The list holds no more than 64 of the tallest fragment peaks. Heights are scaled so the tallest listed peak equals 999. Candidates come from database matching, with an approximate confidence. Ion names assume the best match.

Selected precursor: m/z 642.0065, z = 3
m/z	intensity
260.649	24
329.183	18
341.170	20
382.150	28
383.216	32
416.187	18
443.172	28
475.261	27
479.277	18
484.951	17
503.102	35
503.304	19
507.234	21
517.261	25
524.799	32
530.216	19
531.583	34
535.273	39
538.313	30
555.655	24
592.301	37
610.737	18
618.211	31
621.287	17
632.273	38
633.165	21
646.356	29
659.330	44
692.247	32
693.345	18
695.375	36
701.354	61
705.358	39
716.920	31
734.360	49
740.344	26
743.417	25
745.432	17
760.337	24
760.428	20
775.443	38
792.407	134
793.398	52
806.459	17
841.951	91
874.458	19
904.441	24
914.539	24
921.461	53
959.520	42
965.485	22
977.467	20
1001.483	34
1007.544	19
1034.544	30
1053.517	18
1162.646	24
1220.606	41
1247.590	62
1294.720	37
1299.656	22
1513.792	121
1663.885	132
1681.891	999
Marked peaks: 535.273: y5; 792.407: y8 +SAV; 921.461: y9 +E; 1034.544: y10 +I; 1299.656: y12 +HQ; 1513.792: y14 +LT; 1681.891: y16 +PA; 695.375: b13++; 329.183: y3-H2O; 517.261: y5-H2O; 904.441: y9-NH3; 1663.885: y16-H2O
Matches:
#1 ELPALTHQIESAVSTAEK | 90%
Theoretical neutral mass: 1922.9949 Da
Precursor mass error: +1.4 ppm
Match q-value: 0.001
Measured neutral mass: 1922.998 Da

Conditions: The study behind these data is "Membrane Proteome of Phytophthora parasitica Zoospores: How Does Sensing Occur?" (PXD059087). Sample organism: Phytophthora nicotianae. Sample details: material: zoospore flagella membrane fraction; time: zoospore stage; medium: V8 liquid medium, then 2% water agar for 7 days, zoospores released in water; extract: membrane-enriched (Mem-PER), SDS-PAGE gel band in-gel tryptic digest. The enzyme used for digestion was trypsin. The peptides were measured on timsTOF Pro.